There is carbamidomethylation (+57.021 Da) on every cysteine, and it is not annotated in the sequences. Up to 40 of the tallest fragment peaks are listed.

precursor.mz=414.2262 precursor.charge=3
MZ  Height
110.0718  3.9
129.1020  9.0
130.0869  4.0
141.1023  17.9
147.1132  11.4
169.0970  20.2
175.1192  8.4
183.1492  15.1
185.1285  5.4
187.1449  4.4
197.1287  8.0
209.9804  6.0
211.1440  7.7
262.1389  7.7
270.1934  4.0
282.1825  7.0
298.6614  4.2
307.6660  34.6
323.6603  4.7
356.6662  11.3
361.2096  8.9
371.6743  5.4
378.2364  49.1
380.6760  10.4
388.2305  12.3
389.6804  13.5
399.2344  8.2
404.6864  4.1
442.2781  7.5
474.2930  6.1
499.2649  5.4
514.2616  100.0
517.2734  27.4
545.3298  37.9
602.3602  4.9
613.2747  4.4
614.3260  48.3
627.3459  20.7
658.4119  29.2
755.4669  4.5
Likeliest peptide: RLEDLPENVR
Estimated probability: 99%
Calculated mass: 1239.6571 Da | Precursor mass error: -0.3 ppm | Share of listed intensity explained: 49% | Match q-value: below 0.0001 | Organism: Liquorilactobacillus hordei | Observed mass: 1239.657 Da | Residues whose order the peaks leave open: R1-L2, N8-V9
What each peak is: y1+ at 175.1192, y3+ at 388.2305, y4+ at 517.2734, y5+ at 614.3260, y5++ at 307.6660, b2+ at 270.1934, b3+ at 399.2344, b4+ at 514.2616, b5+ at 627.3459, y4-H2O+ at 499.2649, y5-H2O++ at 298.6614, int LP-CO at 183.1492, int LP at 211.1440
Probable second peptide in the scan: APIAIVDK [z=2] - y1+ at 147.1132, b2+ at 169.0970, y2+ at 262.1389, b3+ at 282.1825, y3+ at 361.2096, y4+ at 474.2930, y5+ at 545.3298, y6+ at 658.4119, y7+ at 755.4669

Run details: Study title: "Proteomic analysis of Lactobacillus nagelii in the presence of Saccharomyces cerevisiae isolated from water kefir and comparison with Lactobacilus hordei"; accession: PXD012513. The peptides result from digestion with trypsin. The peptide ions were fragmented by HCD; the mass spectrometer was Q Exactive HF.